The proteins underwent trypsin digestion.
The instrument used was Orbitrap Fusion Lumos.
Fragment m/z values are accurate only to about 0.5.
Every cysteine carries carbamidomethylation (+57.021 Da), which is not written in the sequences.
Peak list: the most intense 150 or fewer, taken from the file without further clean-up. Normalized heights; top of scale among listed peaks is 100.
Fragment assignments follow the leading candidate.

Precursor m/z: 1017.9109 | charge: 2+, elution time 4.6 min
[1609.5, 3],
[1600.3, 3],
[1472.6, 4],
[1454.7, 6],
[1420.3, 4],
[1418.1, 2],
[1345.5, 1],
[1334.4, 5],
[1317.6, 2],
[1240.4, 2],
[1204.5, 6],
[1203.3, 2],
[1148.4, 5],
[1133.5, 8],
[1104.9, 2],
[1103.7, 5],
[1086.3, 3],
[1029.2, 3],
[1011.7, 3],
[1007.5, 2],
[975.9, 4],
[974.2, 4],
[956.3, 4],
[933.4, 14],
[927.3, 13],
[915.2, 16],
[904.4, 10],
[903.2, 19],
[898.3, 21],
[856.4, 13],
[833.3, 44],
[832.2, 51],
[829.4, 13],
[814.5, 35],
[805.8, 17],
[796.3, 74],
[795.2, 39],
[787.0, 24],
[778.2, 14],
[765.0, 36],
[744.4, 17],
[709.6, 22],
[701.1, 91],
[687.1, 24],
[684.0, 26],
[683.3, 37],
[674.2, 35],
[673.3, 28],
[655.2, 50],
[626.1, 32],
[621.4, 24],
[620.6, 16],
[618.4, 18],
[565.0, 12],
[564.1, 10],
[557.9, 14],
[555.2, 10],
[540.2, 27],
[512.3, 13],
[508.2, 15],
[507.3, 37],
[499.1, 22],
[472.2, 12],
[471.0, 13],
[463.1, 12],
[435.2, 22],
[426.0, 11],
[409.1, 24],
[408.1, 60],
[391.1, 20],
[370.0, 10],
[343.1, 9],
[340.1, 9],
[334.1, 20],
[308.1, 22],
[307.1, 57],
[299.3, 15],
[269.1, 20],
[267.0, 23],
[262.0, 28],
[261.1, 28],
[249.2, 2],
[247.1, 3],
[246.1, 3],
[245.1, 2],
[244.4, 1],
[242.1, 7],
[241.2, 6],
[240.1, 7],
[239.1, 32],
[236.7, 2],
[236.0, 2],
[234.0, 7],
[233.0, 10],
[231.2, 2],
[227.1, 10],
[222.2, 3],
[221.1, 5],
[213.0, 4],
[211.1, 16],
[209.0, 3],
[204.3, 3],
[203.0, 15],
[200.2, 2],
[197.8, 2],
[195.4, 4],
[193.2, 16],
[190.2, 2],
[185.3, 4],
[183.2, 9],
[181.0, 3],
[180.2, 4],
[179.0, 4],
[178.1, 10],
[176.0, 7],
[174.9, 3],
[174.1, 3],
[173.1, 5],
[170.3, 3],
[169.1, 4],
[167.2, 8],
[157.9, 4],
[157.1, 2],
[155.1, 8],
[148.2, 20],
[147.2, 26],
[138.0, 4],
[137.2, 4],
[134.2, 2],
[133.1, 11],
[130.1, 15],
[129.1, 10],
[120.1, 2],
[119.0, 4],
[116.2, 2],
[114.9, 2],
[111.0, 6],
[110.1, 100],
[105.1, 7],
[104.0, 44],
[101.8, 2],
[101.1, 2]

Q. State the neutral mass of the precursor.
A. Neutral mass: 2033.807 Da; formula: (m/z − 1.00728) × 2.

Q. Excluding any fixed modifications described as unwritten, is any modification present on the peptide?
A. No modifications to list.

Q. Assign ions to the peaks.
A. 147.2: y(1) +K, 307.1: y(2) +C, 408.1: y(3) +T, 507.3: y(4) +V, 795.2: y(6) +CQ, 1334.4: y(11), 787.0: y(13)++ +TH, 203.0: b(2) +SD, 334.1: b(3) +M, 463.1: b(4) +E, 564.1: b(5) +T, 701.1: b(6) +H, 832.2: b(7) +M, 903.2: b(8) +A, 1240.4: b(11) +AEH, 765.0: b(13)++ +CQ, 814.5: b(14)++ +V, 129.1: y(1)-H2O, 130.1: y(1)-NH3, 391.1: y(3)-NH3, 915.2: y(7)-NH3, 683.3: b(6)-H2O, 956.3: b(9)-H2O, 1609.5: b(14)-H2O, 174.9: a(2), 435.2: a(4), 673.3: a(6), 104.0: immonium M, 110.1: immonium H, 508.2: y(4) 13C

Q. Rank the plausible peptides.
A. SDMETHMAAEHCQVTCK (0.99)

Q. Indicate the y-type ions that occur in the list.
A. y1, y2, y3, y4, y6, y11 and y13.